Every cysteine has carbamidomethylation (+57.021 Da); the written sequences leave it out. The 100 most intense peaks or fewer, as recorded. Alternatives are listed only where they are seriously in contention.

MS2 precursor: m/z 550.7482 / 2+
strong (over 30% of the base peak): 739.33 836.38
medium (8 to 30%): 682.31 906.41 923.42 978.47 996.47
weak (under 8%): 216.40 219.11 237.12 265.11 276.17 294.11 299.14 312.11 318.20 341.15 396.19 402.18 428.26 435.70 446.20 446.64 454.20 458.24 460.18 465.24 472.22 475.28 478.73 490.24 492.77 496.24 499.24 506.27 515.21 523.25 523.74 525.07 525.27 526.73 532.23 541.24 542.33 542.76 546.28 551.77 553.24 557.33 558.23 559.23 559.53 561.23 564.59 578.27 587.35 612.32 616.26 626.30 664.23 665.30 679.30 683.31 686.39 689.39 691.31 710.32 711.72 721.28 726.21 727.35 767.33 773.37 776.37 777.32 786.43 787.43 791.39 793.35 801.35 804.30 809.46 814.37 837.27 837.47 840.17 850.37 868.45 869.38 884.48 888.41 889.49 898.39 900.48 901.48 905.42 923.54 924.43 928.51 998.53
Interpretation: TYPGGSFDTR
Confidence: 0.98
Molecular formula: C48H69N13O17 | Backbone bonds with an ion: 4 of 9 | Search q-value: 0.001 | Protein match: Phosphatidate phosphatase APP1 catalytic domain-containing protein (PDIGIT_LOCUS8128, A0A9W4UHE5) | Residues: 363-372 | Organism: Periconia digitata
Fragment ions: y2 at 276.17, y6 at 682.31, y7 at 739.33, y8 at 836.38, b2 at 265.11, a2 at 237.12, internal PGGS at 299.14, internal PGGSF at 446.20, internal PGGSFD at 561.23, y6 isotope at 683.31

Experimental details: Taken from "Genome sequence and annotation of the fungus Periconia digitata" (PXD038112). In terms of species, the sample is from Periconia digitata. Sample details: strain: Y3 (CNCM I-4278); material: mycelium. Digestion protease: trypsin. Tandem mass spectra were obtained on timsTOF Pro.